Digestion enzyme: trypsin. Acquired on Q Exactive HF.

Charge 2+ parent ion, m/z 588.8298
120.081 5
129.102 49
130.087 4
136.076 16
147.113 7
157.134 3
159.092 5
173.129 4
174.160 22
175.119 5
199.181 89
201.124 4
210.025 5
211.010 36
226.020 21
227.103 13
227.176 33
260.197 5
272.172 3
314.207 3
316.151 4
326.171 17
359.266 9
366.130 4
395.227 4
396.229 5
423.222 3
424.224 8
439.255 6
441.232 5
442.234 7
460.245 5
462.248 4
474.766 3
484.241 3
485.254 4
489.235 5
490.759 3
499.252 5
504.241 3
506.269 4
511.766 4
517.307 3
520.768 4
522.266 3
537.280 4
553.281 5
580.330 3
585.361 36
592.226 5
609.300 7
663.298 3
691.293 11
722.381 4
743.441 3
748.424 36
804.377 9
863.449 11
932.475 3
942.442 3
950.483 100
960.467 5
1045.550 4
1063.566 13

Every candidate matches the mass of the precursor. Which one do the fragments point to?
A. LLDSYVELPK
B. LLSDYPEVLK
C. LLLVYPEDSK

Pick B, LLSDYPEVLK.

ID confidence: 0.99
Peak labels: y1-H2O = 129.102; y1-NH3 = 130.087; immonium Y = 136.076; y1 = 147.113; int(LS-CO) = 173.129; a2 = 199.181; int(LS) = 201.124; int(PE) = 227.103; b2 = 227.176; y2 = 260.197; b3 = 314.207; int(LSD) = 316.151; int(PEV) = 326.171; y3 = 359.266; int(SDY) = 366.130; y7-H2O++ = 423.222; int(PEVL) = 439.255; int(YPEV) = 489.235; y5 = 585.361; y6 = 748.424; y7 = 863.449; y8-H2O = 932.475; y8 = 950.483; y9-H2O = 1045.550; y9 = 1063.566